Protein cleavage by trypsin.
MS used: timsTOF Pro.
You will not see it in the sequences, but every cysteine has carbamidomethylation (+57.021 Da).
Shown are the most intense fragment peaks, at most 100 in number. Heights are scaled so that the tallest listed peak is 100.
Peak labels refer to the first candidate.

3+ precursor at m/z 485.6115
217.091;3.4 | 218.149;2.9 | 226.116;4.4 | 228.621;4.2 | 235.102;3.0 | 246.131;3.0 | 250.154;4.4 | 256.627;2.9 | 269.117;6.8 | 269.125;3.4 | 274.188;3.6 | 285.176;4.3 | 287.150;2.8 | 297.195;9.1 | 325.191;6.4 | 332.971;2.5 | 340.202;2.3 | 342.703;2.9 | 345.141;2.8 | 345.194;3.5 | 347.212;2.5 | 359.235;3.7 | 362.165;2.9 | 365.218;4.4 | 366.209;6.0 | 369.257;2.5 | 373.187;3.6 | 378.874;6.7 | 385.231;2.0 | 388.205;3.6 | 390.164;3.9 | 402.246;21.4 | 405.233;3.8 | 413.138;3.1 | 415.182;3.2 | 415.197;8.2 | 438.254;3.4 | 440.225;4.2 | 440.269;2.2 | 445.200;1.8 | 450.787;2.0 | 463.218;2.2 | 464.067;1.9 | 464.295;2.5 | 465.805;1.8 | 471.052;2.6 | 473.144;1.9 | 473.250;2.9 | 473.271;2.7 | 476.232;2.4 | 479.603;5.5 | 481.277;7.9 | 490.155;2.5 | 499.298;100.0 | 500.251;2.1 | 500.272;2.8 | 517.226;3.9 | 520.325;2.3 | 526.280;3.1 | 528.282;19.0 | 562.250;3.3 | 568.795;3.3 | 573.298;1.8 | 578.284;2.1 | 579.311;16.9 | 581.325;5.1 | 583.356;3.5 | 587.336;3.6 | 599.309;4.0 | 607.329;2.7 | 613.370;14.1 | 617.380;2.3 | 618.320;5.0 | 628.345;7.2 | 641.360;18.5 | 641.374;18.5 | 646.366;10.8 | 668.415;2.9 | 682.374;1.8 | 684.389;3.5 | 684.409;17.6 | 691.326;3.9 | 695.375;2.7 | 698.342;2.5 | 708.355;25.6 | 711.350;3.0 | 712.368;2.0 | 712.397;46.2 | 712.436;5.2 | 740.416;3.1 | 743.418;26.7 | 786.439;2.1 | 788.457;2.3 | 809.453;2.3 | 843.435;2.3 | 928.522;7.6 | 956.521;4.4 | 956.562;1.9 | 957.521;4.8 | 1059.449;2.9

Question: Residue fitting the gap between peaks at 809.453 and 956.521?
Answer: The residue matching the gap of 147.068 is phenylalanine (F), residue mass 147.068.

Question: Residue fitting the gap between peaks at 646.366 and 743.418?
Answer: The gap equals 97.052 and corresponds to proline (P), which has a residue mass of 97.053.

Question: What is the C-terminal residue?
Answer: R, arginine.

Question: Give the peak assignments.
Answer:
499.298	y5
712.397	b6
743.418	y7
402.246	y4
528.282	b4
641.360	b5
684.409	a6
613.370	a5
646.366	y6
415.197	b3
928.522	a8
479.603	p-H2O+++
957.521	b8 isotope
250.154	y5++
956.521	b8
405.233	b7++
274.188	y2
373.187	internal FPGA
269.125	b2-NH3
695.375	b6-NH3
809.453	b7

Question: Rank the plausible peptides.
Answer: {"ERELLAPFPGAVR": "very strong, 99%"}

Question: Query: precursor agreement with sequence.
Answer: Against the calculated m/z of 485.6087, the error is +5.9 ppm.

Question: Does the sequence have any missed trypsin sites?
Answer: missed=1; after R2.

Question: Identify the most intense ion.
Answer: Peak at m/z 499.298, assigned y5: the last 5 residues (PGAVR), charge 1+.

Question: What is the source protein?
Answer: Putative binding protein BruAb2_0648 (BruAb2_0648, Q577X5), residues 392 to 404.